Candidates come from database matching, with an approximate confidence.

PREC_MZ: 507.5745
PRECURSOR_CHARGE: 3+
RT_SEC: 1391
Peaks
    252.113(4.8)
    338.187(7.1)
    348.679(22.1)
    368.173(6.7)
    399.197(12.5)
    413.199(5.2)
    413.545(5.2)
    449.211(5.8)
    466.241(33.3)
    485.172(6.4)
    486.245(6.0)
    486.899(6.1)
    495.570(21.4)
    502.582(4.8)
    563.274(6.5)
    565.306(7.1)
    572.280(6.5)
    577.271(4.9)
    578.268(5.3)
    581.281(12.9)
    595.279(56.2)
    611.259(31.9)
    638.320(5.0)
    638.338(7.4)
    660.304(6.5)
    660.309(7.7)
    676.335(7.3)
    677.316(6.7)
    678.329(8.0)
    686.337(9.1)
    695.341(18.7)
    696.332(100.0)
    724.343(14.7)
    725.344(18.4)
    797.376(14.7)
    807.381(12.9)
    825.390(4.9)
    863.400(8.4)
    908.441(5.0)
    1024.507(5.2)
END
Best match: MDLHGGITTEQYR
Assignment confidence: very high, 99%
Molecular formula: C64H101N19O22S; Calculated mass: 1519.7089 Da; Share of listed intensity explained: 69%; Bonds covered: 9 of 12; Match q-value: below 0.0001; Observed mass: 1519.702 Da; Order not fixed by the main ion series: D2-L3, Y12-R13
Fragment annotation: {"696.332": "y5+", "595.279": "y4+", "466.241": "y3+", "611.259": "b6+", "695.341": "y12++", "724.343": "b7+", "797.376": "y6+", "807.381": "b8-H2O+", "581.281": "y10++", "399.197": "y6++", "686.337": "y12-H2O++", "678.329": "y5-H2O+", "338.187": "y2+", "572.280": "y10-H2O++", "449.211": "y3-NH3+", "413.199": "b8++", "1024.507": "y9+", "908.441": "b9-H2O+", "577.271": "y4-H2O+", "825.390": "b8+"}

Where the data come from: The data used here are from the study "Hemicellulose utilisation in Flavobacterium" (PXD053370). In terms of species, the sample is from Flavobacterium sp. F52. The sample: material: whole cells; medium: minimal A medium with glucose. enzyme=trypsin. The instrument used was Orbitrap Fusion.